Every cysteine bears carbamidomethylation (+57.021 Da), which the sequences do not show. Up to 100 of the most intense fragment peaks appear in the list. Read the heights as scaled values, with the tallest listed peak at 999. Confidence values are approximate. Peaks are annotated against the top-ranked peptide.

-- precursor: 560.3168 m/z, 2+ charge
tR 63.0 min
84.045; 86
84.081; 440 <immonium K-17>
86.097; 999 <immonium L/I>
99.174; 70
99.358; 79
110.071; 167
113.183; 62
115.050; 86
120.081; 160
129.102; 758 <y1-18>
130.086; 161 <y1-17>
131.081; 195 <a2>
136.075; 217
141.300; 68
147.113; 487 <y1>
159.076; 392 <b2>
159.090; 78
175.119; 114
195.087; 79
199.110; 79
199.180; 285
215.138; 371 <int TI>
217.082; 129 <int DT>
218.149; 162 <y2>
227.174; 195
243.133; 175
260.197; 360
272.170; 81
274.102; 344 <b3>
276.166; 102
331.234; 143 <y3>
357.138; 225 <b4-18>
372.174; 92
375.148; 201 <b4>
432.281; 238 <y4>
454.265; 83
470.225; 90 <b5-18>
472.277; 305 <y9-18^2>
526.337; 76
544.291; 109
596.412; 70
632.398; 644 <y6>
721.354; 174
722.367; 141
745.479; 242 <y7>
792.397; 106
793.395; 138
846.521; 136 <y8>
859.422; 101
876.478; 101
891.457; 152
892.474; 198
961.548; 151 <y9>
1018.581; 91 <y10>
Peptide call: TGDTITVTIAK
P(correct): 99%
Alternatives: none close
Mods: none
Elemental formula: C48H86N12O18
Error: +0.7 ppm
Matched intensity: 63%
Cleavages seen: 9 of 10
Protein match: Glucokinase (BATR1942_10740, A0ABN3ZAU9)
Protein's organism: Bacillus atrophaeus
Neutral mass: 1118.619 Da
Residues the ladder does not order: T6-V7

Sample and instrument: This one is from Bacillus atrophaeus ATCC 9372. The sample: strain: ATCC 9372; material: spores; extract: SDS-PAGE single band, trypsin digest. The proteins had been digested by trypsin. Measurements were performed with Q Exactive HF as the instrument.